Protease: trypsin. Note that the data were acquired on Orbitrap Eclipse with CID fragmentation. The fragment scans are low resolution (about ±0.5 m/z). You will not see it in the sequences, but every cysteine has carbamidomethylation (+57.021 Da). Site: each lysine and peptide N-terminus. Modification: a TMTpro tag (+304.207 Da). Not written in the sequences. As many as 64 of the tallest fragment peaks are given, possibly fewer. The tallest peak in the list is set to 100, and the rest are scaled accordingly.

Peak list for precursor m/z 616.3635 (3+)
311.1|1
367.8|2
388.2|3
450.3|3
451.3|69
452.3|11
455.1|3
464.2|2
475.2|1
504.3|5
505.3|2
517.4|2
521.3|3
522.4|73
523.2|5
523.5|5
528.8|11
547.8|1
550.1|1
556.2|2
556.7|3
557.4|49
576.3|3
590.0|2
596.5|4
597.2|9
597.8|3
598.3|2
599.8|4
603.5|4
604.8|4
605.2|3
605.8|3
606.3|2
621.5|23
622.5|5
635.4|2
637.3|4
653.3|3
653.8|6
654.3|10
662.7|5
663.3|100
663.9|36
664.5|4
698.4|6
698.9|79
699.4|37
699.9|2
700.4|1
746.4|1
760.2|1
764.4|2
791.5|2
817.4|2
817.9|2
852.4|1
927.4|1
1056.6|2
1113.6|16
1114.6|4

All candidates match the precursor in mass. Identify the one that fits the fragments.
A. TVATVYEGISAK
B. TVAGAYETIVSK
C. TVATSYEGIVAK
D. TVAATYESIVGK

Choose C, TVATSYEGIVAK.

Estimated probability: 0.99
Peak identities:
451.3  y1
452.3  y1 13C
504.3  y2-H2O
522.4  y2
523.2  y2 13C
528.8  b7 2+
557.4  b8 2+
576.3  b3
603.5  y3-H2O
621.5  y3
622.5  y3 13C
654.3  b10-H2O 2+
663.3  b10 2+
698.9  b11 2+
764.4  b5
1056.6  b7
1113.6  b8
1114.6  b8 13C